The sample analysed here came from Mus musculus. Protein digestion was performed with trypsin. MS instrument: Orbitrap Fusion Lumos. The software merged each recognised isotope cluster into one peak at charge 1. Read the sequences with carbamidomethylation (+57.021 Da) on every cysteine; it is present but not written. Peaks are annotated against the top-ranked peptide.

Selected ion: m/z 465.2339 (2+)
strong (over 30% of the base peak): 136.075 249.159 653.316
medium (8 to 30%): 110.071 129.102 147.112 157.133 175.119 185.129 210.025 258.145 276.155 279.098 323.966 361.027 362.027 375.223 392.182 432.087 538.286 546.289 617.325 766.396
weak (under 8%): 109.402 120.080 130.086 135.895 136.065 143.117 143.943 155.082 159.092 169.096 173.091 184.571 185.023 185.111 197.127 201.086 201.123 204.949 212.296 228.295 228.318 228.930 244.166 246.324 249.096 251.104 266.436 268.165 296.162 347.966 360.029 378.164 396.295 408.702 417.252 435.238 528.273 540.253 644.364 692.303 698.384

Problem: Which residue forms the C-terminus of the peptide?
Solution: K, that is, lysine.

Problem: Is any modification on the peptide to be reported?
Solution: Nope.

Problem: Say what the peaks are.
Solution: y1-H2O = 129.102; y1-NH3 = 130.086; imm(Y) = 136.075; y1 = 147.112; a2 = 249.159; int DY-CO = 251.104; y2-H2O = 258.145; y2 = 276.155; int DY = 279.098; y3 = 375.223; int DYV = 378.164; b3 = 392.182; y4 = 538.286; y5 = 653.316; y6 = 766.396

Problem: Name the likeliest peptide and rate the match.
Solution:
1. YIDYVEK | 99%

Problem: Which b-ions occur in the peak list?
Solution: b3.

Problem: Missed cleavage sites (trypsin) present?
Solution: The peptide contains none.

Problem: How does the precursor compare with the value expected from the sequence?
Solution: The calculated value is m/z 465.2344, and the resulting error is -1.0 ppm.

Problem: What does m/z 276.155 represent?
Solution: The ion observed at m/z 276.155 is y2. It represents the last 2 residues (EK), charge 1+.